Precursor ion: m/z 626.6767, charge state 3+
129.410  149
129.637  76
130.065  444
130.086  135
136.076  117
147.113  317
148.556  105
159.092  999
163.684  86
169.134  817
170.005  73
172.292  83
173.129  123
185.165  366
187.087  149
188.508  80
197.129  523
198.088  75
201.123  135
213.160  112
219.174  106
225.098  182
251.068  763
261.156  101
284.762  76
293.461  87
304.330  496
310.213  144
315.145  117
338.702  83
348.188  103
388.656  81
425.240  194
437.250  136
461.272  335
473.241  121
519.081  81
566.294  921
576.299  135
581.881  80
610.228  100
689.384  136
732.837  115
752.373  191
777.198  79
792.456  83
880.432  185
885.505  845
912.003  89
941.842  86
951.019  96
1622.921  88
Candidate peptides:
- HSVLEWQLPVIDLSNK - very high, 99%
Mods: none
Chemical formula: C86H136N22O25
Calculated mass: 1877.0047 Da
Mass error: +1.9 ppm
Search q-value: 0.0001
Order not shown by the fragments: H1-S2, V3-L4, P9-V10
Peak assignments:
129.410  149 unknown
129.637  76 unknown
130.065  444 unknown
130.086  135 y1-17
136.076  117 unknown
147.113  317 y1
148.556  105 unknown
159.092  999 Imm-W
163.684  86 unknown
169.134  817 int. PV-28
170.005  73 unknown
172.292  83 unknown
173.129  123 int. LS-28
185.165  366 int. VL-28
187.087  149 unknown
188.508  80 unknown
197.129  523 int. PV
198.088  75 unknown
201.123  135 int. LS
213.160  112 int. VL
219.174  106 unknown
225.098  182 b2
251.068  763 unknown
261.156  101 y2
284.762  76 unknown
293.461  87 unknown
304.330  496 unknown
310.213  144 int. LPV
315.145  117 int. WQ
338.702  83 unknown
348.188  103 y3
388.656  81 unknown
425.240  194 int. PVID
437.250  136 b4
461.272  335 y4
473.241  121 unknown
519.081  81 unknown
566.294  921 b5
576.299  135 y5
581.881  80 unknown
610.228  100 unknown
689.384  136 y6
732.837  115 unknown
752.373  191 b6
777.198  79 unknown
792.456  83 unknown
880.432  185 b7
885.505  845 y8
912.003  89 unknown
941.842  86 unknown
951.019  96 unknown
1622.921  88 unknown

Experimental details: Cleavage enzyme: trypsin. Spectrometer: Q Exactive.